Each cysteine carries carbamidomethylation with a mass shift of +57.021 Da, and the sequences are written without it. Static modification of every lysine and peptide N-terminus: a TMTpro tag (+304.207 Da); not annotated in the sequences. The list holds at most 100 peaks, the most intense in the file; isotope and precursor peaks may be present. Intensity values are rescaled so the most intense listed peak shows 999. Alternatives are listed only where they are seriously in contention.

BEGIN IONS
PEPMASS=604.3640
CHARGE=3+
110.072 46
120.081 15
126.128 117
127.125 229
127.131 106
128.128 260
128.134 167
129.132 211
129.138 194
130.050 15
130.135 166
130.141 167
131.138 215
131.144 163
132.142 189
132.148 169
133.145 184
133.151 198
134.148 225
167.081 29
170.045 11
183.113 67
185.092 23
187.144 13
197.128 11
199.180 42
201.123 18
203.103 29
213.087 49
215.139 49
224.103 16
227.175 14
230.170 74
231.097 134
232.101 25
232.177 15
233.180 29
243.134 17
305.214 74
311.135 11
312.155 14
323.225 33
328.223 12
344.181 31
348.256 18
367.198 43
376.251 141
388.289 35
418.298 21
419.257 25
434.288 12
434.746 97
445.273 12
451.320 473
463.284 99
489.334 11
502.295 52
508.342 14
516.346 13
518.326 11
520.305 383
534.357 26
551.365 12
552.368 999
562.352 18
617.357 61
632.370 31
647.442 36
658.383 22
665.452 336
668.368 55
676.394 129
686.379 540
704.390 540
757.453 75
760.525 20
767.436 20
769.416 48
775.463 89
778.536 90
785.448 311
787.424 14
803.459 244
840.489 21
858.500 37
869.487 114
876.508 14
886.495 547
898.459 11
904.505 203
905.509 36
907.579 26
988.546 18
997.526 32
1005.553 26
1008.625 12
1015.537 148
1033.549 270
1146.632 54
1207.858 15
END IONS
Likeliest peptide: ASGPSVTELLTK, uncertain; else ASGPSVTELITK, uncertain
Neutral mass: 1810.070 Da
Fragment matches (top candidate):
- 552.37: y2
- 886.50: b7-H2O
- 686.38: b5-H2O
- 704.39: b5
- 451.32: y1
- 520.31: b3
- 665.45: y3
- 785.45: b6-H2O
- 1033.55: b8
- 128.13: reporter
- 803.46: b6
- 127.13: reporter
- 134.15: reporter
- 131.14: reporter
- 129.13: reporter
- 904.51: b7
- 133.15: reporter
- 129.14: reporter
- 132.14: reporter
- 133.15: reporter
- 132.15: reporter
- 130.14: reporter
- 128.13: reporter
- 130.14: reporter
- 131.14: reporter
- 1015.54: b8-H2O
- 376.25: b1
- 231.10: int TE
- 676.39: a5
- 126.13: reporter
- 127.13: reporter
- 463.28: b2
- 778.54: y4
- 775.46: a6
- 305.21: whole tag
- 183.11: int VT-H2O
- 617.36: b4
- 1146.63: b9
- 502.30: b3-H2O
- 215.14: int LT
- 213.09: int TE-H2O
- 199.18: int LL-CO
- 647.44: y3-H2O
- 905.51: b7 13C
- 344.18: int TEL
- 167.08: int PS-H2O
- 203.10: int TE-CO
- 907.58: y5
- 1005.55: a8
- 534.36: y2-H2O
- 232.10: int TE 13C
- 185.09: int PS
- 760.53: y4-H2O
- 201.12: int VT
- 348.26: a1
- 243.13: int EL
- 876.51: a7
- 227.18: int LL
- 187.14: int LT-CO
- 328.22: int LLT
- 1008.63: y6
- 445.27: b2-H2O
- 197.13: int LT-H2O

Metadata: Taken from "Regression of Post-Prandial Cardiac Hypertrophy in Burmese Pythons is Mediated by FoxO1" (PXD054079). Origin (species): Python bivittatus. Recorded for this sample: material: heart ventricle tissue; mixed: pooled feeding timepoints (TMT multiplex). The digestion used trypsin. Spectrometer: Q Exactive HF-X. Note that fragments of known charge are reported as if singly charged.